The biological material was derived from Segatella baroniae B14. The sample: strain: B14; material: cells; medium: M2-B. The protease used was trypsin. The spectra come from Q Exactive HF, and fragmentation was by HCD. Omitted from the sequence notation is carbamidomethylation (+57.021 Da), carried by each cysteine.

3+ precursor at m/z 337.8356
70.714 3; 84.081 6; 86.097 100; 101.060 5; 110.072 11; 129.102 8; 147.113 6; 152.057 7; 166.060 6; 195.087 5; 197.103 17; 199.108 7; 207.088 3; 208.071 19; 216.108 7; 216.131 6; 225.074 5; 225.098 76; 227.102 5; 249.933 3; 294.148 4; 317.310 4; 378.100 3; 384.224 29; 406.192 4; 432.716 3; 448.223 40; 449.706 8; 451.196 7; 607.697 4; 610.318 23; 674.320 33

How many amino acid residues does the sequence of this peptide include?
It contains 9 residues.

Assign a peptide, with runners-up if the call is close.
ISHPEPGM(+15.99)K (confidence 0.99)

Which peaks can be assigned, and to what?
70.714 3 ?; 84.081 6 K-NH3 immonium; 86.097 100 L/I immonium; 101.060 5 ?; 110.072 11 H immonium; 129.102 8 y1-H2O+; 147.113 6 y1+; 152.057 7 ?; 166.060 6 ?; 195.087 5 ?; 197.103 17 internal SH-CO; 199.108 7 internal PE-CO; 207.088 3 internal SH-H2O; 208.071 19 ?; 216.108 7 ?; 216.131 6 ?; 225.074 5 ?; 225.098 76 internal SH; 227.102 5 internal PE; 249.933 3 ?; 294.148 4 y2+; 317.310 4 ?; 378.100 3 ?; 384.224 29 y4-CH4SO+; 406.192 4 y7++; 432.716 3 ?; 448.223 40 y4+; 449.706 8 y8++; 451.196 7 internal SHPE; 607.697 4 ?; 610.318 23 y6-CH4SO+; 674.320 33 y6+

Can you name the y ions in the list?
y1, y2, y4, y6, y7 and y8.